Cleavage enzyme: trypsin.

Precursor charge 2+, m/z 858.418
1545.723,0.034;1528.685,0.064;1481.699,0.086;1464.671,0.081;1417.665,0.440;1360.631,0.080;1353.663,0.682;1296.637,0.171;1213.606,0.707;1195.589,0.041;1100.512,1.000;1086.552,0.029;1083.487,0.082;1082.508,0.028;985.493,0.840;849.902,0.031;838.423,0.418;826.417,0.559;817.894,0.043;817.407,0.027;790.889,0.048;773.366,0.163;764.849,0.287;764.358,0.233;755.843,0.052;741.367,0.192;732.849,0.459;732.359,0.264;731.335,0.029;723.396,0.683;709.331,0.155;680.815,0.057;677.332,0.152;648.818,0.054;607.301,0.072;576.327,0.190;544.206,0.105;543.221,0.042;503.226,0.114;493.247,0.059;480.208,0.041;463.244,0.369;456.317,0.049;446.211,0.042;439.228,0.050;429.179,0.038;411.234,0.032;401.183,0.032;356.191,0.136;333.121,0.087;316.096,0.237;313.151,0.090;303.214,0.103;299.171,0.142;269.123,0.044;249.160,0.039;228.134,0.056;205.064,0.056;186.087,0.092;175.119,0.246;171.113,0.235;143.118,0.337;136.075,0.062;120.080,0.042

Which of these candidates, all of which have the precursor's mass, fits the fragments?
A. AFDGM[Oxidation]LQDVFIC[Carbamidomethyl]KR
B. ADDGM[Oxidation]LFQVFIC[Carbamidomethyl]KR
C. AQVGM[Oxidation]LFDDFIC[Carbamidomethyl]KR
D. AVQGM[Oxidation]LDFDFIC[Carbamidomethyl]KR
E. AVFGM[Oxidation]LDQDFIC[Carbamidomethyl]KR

AVQGM[Oxidation]LDFDFIC[Carbamidomethyl]KR, candidate D. Matched b and y ions by option: 5 for A, 5 for B, 16 for C, 22 for D and 9 for E.

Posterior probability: 0.99
Peaks accounted for: 1100.512 -> y8 | 985.493 -> y7 | 1213.606 -> y9 | 723.396 -> y5 | 1353.663 -> y11-CH4SO | 826.417 -> precursor-CH4SO^2 | 1417.665 -> y11 | 838.423 -> y6 | 463.244 -> y3 | 143.118 -> a2 | 764.849 -> y12-NH3^2 | 175.119 -> y1 | 171.113 -> b2 | 764.358 -> y12-H2O^2 | 741.367 -> y12-CH4SO^2 | 576.327 -> y4 | 1296.637 -> y10-CH4SO | 773.366 -> y12^2 | 709.331 -> y11^2 | 677.332 -> y11-CH4SO^2 | 299.171 -> b3 | 356.191 -> b4 | 503.226 -> b5 | 303.214 -> y2 | 186.087 -> int(QG) | 333.121 -> int(QGM[Oxidation]) | 1083.487 -> y8-NH3 | 1360.631 -> y10 | 607.301 -> y9^2 | 1528.685 -> y12-NH3 | 493.247 -> y7^2 | 680.815 -> y10^2 | 205.064 -> int(GM[Oxidation]) | 228.134 -> int(VQ) | 648.818 -> y10-CH4SO^2 | 439.228 -> b5-CH4SO | 446.211 -> y3-NH3 | 120.080 -> Imm-F | 1195.589 -> y9-H2O | 1545.723 -> y12 | 849.902 -> precursor-NH3^2 | 731.335 -> b7 | 1082.508 -> y8-H2O